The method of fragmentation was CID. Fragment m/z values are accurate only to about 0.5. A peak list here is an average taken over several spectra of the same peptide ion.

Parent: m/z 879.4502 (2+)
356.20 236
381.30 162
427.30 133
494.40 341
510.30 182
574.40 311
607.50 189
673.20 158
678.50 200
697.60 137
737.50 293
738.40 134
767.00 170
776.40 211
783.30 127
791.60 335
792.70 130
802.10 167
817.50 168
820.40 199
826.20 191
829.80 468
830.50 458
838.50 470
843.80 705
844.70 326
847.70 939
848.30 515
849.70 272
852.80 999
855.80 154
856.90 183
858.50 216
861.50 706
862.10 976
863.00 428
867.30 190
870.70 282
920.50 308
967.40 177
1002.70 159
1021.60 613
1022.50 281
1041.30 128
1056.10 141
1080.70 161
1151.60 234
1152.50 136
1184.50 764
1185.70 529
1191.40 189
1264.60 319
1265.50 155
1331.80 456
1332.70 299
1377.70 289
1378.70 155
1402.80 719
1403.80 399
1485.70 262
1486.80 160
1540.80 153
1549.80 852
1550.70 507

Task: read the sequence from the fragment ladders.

Precursor neutral mass is 1756.886 Da (m/z 879.4502, charge state 2+).

y series, C-terminal residue first, counted from water plus a proton (19.018):
y ion 381.30: +362.28 = an unassigned stretch
y ion 494.40: +113.10 = L/I
y ion 607.50: +113.10 = L/I
y ion 678.50: +71.00 = A
y ion 791.60: +113.10 = L/I
y ion 920.50: +128.90 = E
y ion 1021.60: +101.10 = T
y ion 1184.50: +162.90 = Y
y ion 1331.80: +147.30 = F
y ion 1402.80: +71.00 = A
y ion 1549.80: +147.00 = a mass that would fit F, or M(+15.99)
End of the y ladder to MH+: 208.09 = a gap that could be A + H

The b series is read from the N-terminus and starts from a proton (1.007):
b ion 356.20: +355.19 = an unassigned stretch
b ion 427.30: +71.10 = A
b ion 574.40: +147.10 = F
b ion 737.50: +163.10 = Y
b ion 838.50: +101.00 = T
b ion 967.40: +128.90 = E
b ion 1080.70: +113.30 = L/I
b ion 1151.60: +70.90 = A
b ion 1264.60: +113.00 = L/I
b ion 1377.70: +113.10 = L/I
b ion 1540.80: +163.10 = Y
Delta mass, final b ion to full peptide (MH+ minus water): 199.08 = a gap that could be A + K/Q

That gives <208.09><147.00>AFYTELALLY<199.08>; these steps do not settle the rest. Any L could be I.

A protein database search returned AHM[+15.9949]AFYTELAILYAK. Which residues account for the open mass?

208.09 Da is AH, whose residues add up to 208.096.
147.00 Da is M[+15.9949], whose residues add up to 147.035.
199.08 Da is AK, whose residues add up to 199.132.
The peptide's calculated mass is 1756.886 Da.

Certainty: almost certain
Ions assigned:
mz,ion
381.30,y(3) +YAK
494.40,y(4) +L
607.50,y(5) +I
678.50,y(6) +A
791.60,y(7) +L
920.50,y(8) +E
1021.60,y(9) +T
1184.50,y(10) +Y
1331.80,y(11) +F
1402.80,y(12) +A
1549.80,y(13) +M[+15.9949]
356.20,b(3) +AHM[+15.9949]
427.30,b(4) +A
574.40,b(5) +F
737.50,b(6) +Y
838.50,b(7) +T
967.40,b(8) +E
1080.70,b(9) +L
1151.60,b(10) +A
1264.60,b(11) +I
1377.70,b(12) +L
1540.80,b(13) +Y
820.40,b(7)-H2O
870.70,prec-H2O^2+
738.40,b(6) isotope
792.70,y(7) isotope
1022.50,y(9) isotope
1152.50,b(10) isotope
1185.70,y(10) isotope
1265.50,b(11) isotope
1332.70,y(11) isotope
1378.70,b(12) isotope
1403.80,y(12) isotope
1550.70,y(13) isotope